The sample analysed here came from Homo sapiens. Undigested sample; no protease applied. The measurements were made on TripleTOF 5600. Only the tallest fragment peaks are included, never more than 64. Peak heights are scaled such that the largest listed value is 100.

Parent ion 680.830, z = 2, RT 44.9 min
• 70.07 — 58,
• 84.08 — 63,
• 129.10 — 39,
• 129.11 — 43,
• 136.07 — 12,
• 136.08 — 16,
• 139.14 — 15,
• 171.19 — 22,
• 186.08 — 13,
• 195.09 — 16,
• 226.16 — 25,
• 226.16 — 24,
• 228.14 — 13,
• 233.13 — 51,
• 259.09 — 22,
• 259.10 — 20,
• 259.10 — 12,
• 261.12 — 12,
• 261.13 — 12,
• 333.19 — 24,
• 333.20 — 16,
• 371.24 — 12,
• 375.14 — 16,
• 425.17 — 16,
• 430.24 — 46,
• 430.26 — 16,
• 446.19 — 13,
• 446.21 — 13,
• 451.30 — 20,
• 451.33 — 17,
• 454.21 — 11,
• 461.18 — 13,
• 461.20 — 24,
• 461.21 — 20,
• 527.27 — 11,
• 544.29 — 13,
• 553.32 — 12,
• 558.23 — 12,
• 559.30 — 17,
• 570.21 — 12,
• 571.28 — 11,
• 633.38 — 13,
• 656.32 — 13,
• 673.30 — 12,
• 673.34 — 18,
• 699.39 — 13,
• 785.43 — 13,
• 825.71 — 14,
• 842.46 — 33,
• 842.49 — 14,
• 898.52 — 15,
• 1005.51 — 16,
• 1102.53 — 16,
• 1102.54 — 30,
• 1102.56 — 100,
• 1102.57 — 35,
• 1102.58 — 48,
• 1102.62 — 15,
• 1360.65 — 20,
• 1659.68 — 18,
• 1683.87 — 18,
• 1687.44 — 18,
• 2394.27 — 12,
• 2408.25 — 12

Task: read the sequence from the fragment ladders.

The neutral mass is 1359.645 Da for the 2+ precursor at m/z 680.830.

y ions in order from the C-terminus, measured from water plus a proton (19.018):
y2 333.19: +314.17 = a gap consistent with K + W
y3 430.24: +97.05 = P
y4 544.29: +114.05 = N
y6 785.43: +241.14 = a gap consistent with L/I + Q
y7 842.46: +57.03 = G
y8 1005.51: +163.05 = Y
y9 1102.57: +97.06 = P
From the last y ion to the intact peptide (MH+): 258.08 = a mass that would fit E + E

Together the steps give {258.08}PYG{241.14}NP{314.17}, with each open stretch written as its mass.

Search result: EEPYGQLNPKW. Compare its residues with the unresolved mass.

EE weighs 258.085, for the gap of 258.08.
QL weighs 241.143, for the gap of 241.14.
KW weighs 314.174, for the gap of 314.17.
Its calculated mass is 1359.646 Da, and the precursor gives 1359.645.

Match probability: 99%
Identified fragments:
* 333.19 = y2
* 430.24 = y3
* 544.29 = y4
* 785.43 = y6
* 842.46 = y7
* 1005.51 = y8
* 1102.57 = y9
* 259.09 = b2
* 558.23 = b5-H2O
* 1360.65 = precursor
* 70.07 = immonium P
* 136.07 = immonium Y